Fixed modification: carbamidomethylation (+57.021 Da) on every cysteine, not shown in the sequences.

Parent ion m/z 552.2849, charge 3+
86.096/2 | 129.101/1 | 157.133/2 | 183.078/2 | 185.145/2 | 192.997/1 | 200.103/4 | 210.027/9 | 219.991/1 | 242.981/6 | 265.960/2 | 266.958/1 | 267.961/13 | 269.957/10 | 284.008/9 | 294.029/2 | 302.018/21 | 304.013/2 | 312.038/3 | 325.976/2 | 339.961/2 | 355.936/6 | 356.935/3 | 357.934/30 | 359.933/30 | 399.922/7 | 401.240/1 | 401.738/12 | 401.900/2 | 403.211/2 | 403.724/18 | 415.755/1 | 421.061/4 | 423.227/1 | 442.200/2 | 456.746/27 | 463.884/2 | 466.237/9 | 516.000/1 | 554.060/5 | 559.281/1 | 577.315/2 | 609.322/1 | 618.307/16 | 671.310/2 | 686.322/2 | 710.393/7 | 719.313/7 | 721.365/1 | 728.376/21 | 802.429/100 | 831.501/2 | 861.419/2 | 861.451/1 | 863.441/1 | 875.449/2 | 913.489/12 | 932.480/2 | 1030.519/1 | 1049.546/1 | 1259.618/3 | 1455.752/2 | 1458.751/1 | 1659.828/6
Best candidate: AQPVSAASVSSEHEKK (0.60)
Peak labels: 1030.519: y9; 1259.618: y12 +SAA; 1455.752: y14 +PV; 728.376: y14²⁺; 200.103: b2 +AQ; 129.101: y1-H2O; 183.078: b2-NH3; 466.237: b5-NH3

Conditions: Sample source (organism): Pseudomonas fluorescens. Digestion of the proteins employed trypsin. Instrument: TripleTOF 6600.